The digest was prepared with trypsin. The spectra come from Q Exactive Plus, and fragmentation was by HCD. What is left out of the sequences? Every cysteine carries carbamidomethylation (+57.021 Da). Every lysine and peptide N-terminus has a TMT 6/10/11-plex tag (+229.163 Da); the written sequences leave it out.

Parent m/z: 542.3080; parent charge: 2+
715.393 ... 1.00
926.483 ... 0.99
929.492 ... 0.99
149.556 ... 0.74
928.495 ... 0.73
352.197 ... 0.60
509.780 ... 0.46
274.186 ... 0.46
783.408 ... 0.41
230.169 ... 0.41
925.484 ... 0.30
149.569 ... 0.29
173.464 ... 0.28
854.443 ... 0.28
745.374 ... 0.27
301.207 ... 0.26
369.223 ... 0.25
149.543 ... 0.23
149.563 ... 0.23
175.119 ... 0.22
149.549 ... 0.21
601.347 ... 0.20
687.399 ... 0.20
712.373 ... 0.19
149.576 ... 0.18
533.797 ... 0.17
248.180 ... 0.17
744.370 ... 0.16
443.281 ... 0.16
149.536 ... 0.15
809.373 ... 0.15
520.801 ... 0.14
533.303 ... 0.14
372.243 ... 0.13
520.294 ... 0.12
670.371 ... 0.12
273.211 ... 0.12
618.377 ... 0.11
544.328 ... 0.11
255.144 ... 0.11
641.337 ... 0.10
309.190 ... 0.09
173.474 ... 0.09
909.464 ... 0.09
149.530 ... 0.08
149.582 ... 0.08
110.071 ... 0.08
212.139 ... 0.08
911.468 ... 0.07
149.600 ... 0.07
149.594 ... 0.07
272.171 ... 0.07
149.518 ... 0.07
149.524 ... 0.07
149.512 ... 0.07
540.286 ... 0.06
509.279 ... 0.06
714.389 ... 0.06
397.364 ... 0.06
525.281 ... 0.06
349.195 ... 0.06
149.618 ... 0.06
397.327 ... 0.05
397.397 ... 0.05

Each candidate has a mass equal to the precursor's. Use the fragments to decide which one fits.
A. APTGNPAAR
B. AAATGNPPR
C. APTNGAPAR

B, i.e. AAATGNPPR. b and y ions matched to peaks: 4 for A, 13 for B and 4 for C.

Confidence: 99%
Annotated peaks: y1 at 175.119, y2 at 272.171, y3 at 369.223, y5 at 540.286, y6 at 641.337, y7 at 712.373, y8 at 783.408, b1 at 301.207, b2 at 372.243, b3 at 443.281, b4 at 544.328, b5 at 601.347, b6 at 715.393, y2-NH3 at 255.144, y3-NH3 at 352.197, a1 at 273.211, a6 at 687.399, prec-H2O++ at 533.303, prec-NH3++ at 533.797, tag ion at 230.169